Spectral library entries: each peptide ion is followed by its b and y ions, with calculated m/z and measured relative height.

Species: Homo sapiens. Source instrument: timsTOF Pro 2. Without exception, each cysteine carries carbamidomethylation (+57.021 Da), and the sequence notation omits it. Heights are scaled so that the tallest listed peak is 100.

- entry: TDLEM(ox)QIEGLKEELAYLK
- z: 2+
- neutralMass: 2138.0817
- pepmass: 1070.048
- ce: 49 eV
m/z, intensité, attribution
423.2602, 78, y3
847.3866, 77, b7
976.4292, 64, b8
1146.5347, 77, b10
1163.6670, 75, y10
1292.7096, 100, y11
1405.7937, 22, y12
$$$$

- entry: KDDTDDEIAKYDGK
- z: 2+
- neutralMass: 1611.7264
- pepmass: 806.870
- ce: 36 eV
m/z, intensité, attribution
319.1612, 100, y3
575.2308, 70, b5
690.2577, 44, b6
819.3003, 71, b7
923.4833, 54, y8
932.3843, 18, b8
1131.5165, 28, b10
$$$$

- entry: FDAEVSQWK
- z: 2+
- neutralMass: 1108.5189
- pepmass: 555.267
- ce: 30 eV
m/z, intensité, attribution
334.1397, 53, b3
461.2507, 42, y3
548.2827, 63, y4
647.3511, 29, y5
649.2828, 27, b6
776.3937, 100, y6
847.4308, 86, y7
962.4578, 73, y8
$$$$

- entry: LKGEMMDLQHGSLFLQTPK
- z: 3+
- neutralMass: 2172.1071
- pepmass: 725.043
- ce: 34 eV
m/z, intensité, attribution
242.1863, 37, b2
428.2504, 42, b4
473.2718, 32, y4
559.2908, 27, b5
564.3140, 73, y10(2+)
592.2836, 100, b10(2+)
628.3433, 37, y11(2+)
664.3103, 92, b12(2+)
684.8853, 43, y12(2+)
720.8524, 73, b13(2+)
733.4243, 29, y6
807.9191, 74, y14(2+)
846.5084, 21, y7
918.4423, 37, b8
937.9606, 50, y16(2+)
965.4817, 70, b17(2+)
966.4713, 49, y17(2+)
990.5619, 30, y9
1046.5009, 45, b9
$$$$

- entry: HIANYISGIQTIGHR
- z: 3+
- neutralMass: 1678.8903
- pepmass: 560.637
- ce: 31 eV
m/z, intensité, attribution
322.1874, 39, b3
369.1993, 69, y3
412.7405, 94, y7(2+)
436.2303, 60, b4
441.2512, 90, y8(2+)
482.2834, 91, y4
484.7672, 99, y9(2+)
485.2613, 28, b9(2+)
583.3311, 48, y5
599.2936, 71, b5
711.3896, 96, y6
712.3777, 88, b6
824.4737, 100, y7
856.4312, 69, b8
881.4952, 34, y8
968.5272, 45, y9
969.5153, 13, b9
1081.6113, 46, y10
$$$$

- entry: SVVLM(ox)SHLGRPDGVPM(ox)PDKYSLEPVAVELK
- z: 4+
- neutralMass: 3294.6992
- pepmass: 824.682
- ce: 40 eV
m/z, intensité, attribution
260.1969, 81, y2
389.2395, 69, y3
488.3079, 63, y4
654.8401, 81, b12(2+)
732.8850, 83, b14(2+)
755.4662, 54, y7
854.9291, 88, b16(2+)
884.5088, 31, y8
916.4791, 72, y16(2+)
994.5241, 70, y18(2+)
997.5928, 84, y9
1084.6249, 28, y10
1100.5640, 98, y20(2+)
1247.6882, 100, y11
1319.6538, 8, b24(2+)
$$$$